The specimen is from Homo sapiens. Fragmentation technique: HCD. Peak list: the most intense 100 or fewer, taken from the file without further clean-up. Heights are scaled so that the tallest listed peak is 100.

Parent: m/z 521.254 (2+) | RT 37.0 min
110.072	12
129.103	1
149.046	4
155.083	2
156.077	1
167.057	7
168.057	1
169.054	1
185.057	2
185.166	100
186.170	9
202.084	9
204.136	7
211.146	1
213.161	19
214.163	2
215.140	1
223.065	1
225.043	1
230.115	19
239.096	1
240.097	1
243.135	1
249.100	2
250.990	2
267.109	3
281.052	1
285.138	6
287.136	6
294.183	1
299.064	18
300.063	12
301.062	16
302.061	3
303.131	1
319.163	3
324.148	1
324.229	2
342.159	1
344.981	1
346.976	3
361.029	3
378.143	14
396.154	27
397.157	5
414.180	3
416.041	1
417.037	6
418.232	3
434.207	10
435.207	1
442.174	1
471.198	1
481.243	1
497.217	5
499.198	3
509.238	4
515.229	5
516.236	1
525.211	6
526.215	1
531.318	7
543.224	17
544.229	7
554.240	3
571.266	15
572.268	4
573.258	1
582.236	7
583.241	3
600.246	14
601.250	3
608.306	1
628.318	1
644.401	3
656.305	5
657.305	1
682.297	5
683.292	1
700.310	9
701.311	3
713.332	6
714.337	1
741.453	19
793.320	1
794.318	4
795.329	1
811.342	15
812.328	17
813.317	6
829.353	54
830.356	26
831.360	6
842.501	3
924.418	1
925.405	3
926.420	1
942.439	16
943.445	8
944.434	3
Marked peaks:
| m/z | ion |
|---|---|
| 185.17 | a2 |
| 829.35 | y7 |
| 396.15 | int EEH |
| 830.36 | y7 M+1 |
| 230.12 | y2 |
| 213.16 | b2 |
| 543.22 | int EEHF |
| 812.33 | y7-NH3 |
| 942.44 | y8 |
| 811.34 | y7-H2O |
| 571.27 | y5 |
| 378.14 | int EEH-H2O |
| 110.07 | imm H |
| 434.21 | y4 |
| 700.31 | y6 |
| 186.17 | a2 M+1 |
| 943.45 | y8 M+1 |
| 544.23 | int EEHF M+1 |
| 287.14 | y3 |
| 285.14 | int HF |
| 831.36 | y7 M+2 |
| 397.16 | int EEH M+1 |
| 682.30 | y6-H2O |
| 509.24 | int IEEH |
| 572.27 | y5 M+1 |
| 701.31 | y6 M+1 |
| 414.18 | int EHF |
| 267.11 | int EH |
| 925.41 | y8-NH3 |
| 554.24 | y5-NH3 |
| 155.08 | int GP |
| 214.16 | b2 M+1 |
| 249.10 | int EH-H2O |
| 243.14 | int IE |
| 435.21 | y4 M+1 |
| 342.16 | int HFG |
| 215.14 | int IE-CO |
| 608.31 | b5 |
Candidate: VIEEHFGPN
Reliability: very strong, 99%
Formula: C47H68N12O15; Theoretical neutral mass: 1040.4927 Da; Cleavages seen: 7 of 8; From protein: Uncharacterized protein C11orf42 (C11orf42, Q8N5U0); Residues: 25-33; Organism: Homo sapiens; Neutral mass: 1040.493 Da